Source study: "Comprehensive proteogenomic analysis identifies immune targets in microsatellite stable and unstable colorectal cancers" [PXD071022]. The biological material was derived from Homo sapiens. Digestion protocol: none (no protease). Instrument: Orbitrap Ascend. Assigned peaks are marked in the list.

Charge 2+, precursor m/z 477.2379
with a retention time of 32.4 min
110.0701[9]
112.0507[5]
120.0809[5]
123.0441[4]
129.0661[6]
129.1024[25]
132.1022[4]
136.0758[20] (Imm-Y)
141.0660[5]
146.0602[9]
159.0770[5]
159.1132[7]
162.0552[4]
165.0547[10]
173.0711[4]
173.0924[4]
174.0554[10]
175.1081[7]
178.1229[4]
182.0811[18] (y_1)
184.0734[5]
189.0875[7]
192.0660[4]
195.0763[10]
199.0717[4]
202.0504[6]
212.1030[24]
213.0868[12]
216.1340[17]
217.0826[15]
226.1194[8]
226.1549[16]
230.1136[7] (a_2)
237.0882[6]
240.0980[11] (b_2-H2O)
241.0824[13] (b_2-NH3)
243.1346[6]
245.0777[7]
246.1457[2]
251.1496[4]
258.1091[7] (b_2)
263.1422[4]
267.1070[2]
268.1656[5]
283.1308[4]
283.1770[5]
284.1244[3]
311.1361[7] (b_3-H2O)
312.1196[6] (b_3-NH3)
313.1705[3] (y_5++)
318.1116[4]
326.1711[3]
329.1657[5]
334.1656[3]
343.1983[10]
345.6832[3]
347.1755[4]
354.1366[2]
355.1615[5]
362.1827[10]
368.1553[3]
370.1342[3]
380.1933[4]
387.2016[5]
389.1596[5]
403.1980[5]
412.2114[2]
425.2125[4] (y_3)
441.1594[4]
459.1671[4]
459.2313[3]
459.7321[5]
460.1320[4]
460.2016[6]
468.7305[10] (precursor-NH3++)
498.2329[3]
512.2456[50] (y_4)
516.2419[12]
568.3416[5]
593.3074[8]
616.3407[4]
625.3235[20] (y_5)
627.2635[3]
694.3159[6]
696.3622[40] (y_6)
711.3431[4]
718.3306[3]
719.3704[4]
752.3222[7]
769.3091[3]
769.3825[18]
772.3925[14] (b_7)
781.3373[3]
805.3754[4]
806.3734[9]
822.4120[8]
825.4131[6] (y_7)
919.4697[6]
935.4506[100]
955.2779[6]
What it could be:
- QEALSRSY (confidence 99%)
Modified residues: none; Formula: C40H64N12O15; Precursor error: -0.2 ppm; Explained intensity: 28%; Cleavages seen: 6 of 7; Source protein: Charged multivesicular body protein 5 (CHMP5, Q9NZZ3); Protein's organism: Homo sapiens